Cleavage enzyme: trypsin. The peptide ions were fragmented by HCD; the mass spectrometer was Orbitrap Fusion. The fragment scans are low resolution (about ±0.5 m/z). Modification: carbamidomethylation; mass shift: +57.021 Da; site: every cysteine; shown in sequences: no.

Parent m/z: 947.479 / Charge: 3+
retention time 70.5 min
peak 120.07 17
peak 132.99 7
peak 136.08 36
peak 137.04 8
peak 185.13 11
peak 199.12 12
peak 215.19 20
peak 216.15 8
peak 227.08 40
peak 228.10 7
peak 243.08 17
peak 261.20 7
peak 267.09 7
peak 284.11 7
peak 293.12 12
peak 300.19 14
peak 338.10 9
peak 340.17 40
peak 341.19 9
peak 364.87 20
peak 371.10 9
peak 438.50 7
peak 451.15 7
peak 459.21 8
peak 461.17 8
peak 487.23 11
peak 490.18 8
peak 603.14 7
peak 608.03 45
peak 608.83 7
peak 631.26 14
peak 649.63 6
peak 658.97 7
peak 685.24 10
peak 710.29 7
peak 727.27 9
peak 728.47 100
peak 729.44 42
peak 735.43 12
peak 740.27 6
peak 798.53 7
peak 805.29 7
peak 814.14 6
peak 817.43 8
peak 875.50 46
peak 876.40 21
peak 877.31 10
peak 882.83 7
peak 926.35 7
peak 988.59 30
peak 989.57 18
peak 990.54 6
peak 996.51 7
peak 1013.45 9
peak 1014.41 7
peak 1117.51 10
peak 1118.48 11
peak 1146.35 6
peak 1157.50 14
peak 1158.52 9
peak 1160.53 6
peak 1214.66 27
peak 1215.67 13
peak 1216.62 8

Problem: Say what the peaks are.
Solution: 728.47 = y6+, 875.50 = y7+, 608.03 = y10++, 729.44 = y6+ isotope, 136.08 = immonium Y, 988.59 = y8+, 1214.66 = y10+, 876.40 = y7+ isotope, 215.19 = a2+, 364.87 = y6++, 989.57 = y8+ isotope, 120.07 = immonium F, 243.08 = b2+, 300.19 = b3+, 631.26 = b6+ or y5+, 1215.67 = y10+ isotope, 185.13 = y1+, 1117.51 = y9+, 1013.45 = b10+, 461.17 = y3+, 438.50 = y7++, 658.97 = b13-H2O++, 814.14 = b15++, 1160.53 = b11+

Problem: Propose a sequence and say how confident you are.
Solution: LEGLAFSHGTFSSYEPELFPGLIYR(+10.01)
Estimated confidence: 99%

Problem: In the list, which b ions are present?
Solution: b2, b3, b10, b11 and b15.

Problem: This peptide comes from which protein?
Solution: TATA-box-binding protein (SPT15, P13393), residues 172 to 196.